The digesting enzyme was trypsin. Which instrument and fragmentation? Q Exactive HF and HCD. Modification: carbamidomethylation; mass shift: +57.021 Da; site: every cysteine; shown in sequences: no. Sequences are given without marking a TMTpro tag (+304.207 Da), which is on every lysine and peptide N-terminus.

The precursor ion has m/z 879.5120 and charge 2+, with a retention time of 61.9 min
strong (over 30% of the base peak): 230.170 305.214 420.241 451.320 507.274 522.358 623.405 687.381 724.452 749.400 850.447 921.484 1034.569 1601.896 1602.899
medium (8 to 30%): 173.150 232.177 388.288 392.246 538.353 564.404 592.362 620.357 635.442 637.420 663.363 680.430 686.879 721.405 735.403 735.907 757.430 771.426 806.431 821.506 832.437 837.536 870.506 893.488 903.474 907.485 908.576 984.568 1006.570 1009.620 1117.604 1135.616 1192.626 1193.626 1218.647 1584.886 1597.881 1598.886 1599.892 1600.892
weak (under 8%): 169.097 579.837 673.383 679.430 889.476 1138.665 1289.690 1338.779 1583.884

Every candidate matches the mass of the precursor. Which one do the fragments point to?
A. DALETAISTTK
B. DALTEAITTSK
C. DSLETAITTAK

C fits best.

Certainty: confident
Labelled peaks: 305.214 [whole tag], 392.246 [a(1)], 420.241 [b(1)], 451.320 [y(1)], 507.274 [b(2)], 522.358 [y(2)], 592.362 [a(3)], 620.357 [b(3)], 623.405 [y(3)], 721.405 [a(4)], 724.452 [y(4)], 749.400 [b(4)], 832.437 [b(5)-H2O], 837.536 [y(5)], 850.447 [b(5)], 870.506 [parent-H2O++], 893.488 [a(6)], 903.474 [b(6)-H2O], 908.576 [y(6)], 921.484 [b(6)], 1006.570 [a(7)], 1009.620 [y(7)], 1034.569 [b(7)], 1117.604 [b(8)-H2O], 1135.616 [b(8)], 1138.665 [y(8)], 1218.647 [b(9)-H2O], 1289.690 [b(10)-H2O], 1338.779 [y(10)]